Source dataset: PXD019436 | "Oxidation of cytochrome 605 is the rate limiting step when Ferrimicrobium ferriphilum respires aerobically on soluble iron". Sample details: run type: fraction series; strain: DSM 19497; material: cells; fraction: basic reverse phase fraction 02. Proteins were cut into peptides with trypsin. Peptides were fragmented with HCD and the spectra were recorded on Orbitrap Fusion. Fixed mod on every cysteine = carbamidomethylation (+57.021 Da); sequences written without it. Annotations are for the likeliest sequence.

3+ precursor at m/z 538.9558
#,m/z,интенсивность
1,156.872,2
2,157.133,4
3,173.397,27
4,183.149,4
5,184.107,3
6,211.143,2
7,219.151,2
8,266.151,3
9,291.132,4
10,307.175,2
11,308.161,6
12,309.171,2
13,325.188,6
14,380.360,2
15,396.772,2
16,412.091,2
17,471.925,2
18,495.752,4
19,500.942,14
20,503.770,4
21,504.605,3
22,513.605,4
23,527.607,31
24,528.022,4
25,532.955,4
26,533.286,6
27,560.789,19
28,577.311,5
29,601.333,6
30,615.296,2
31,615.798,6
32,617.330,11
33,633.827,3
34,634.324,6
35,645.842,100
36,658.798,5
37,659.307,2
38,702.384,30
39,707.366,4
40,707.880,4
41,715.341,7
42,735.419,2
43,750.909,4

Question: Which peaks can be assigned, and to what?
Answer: y5 (577.311); y8^2 (503.770); y9^2 (560.789); y10^2 (617.330); y11^2 (645.842); y12^2 (702.384); y13^2 (750.909); y13^3 (500.942); b3 (325.188); b3-H2O (307.175); b3-NH3 (308.161); a2 (184.107); parent-H2O^3 (532.955); parent-NH3^3 (533.286); int(PI-CO) (183.149); int(PI) (211.143)

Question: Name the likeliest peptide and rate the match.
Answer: NPIGINCIRPFGTR, 0.99